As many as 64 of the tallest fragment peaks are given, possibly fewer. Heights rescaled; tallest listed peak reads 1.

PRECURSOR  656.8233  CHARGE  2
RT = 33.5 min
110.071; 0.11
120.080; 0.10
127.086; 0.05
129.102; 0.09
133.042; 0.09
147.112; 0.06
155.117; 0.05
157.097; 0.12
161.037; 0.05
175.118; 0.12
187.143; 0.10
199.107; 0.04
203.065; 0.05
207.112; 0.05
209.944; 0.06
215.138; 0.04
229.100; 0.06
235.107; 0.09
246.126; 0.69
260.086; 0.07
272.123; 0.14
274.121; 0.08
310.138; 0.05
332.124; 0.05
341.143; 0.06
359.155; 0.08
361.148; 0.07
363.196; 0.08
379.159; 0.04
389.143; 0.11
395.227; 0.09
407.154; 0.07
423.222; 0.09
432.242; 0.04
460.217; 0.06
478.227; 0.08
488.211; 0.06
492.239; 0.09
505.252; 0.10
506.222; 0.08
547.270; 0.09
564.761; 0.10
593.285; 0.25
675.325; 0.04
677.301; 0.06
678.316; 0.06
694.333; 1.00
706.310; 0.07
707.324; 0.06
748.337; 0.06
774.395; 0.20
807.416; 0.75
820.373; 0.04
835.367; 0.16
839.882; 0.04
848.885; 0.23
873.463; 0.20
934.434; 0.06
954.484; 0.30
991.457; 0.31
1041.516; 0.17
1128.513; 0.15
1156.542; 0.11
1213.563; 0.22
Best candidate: VGDSFITTETSR
Est. probability: 99%
Lower-ranked matches: none
Modified residues: none | Backbone bonds with an ion: 10 of 11 | Protein match: protein disulfide-isomerase (LOC116305384, A0A6P8IV09) | Peptide ends: one end was not made by the enzyme | Order not shown by the fragments: T10-S11
Identified fragments:
F immonium	120.080
a2	129.102
b2	157.097
y1	175.118
internal IT-CO	187.143
internal DS	203.065
internal SF-CO	207.112
internal IT	215.138
internal SF	235.107
internal GDS	260.086
b3	272.123
b4-H2O	341.143
b4	359.155
y3	363.196
internal GDSF	407.154
a5	478.227
b5-H2O	488.211
y4	492.239
b5	506.222
y5	593.285
y6-NH3	677.301
y6	694.333
y7	807.416
y8	954.484
y9	1041.516
y10	1156.542
y11	1213.563

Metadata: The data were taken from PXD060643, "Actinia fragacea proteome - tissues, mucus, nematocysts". The sample was obtained from Actinia fragacea. Sample details: extract: SDT buffer protein extract, trypsin digest. The digestion used trypsin. Instrument = Q Exactive HF.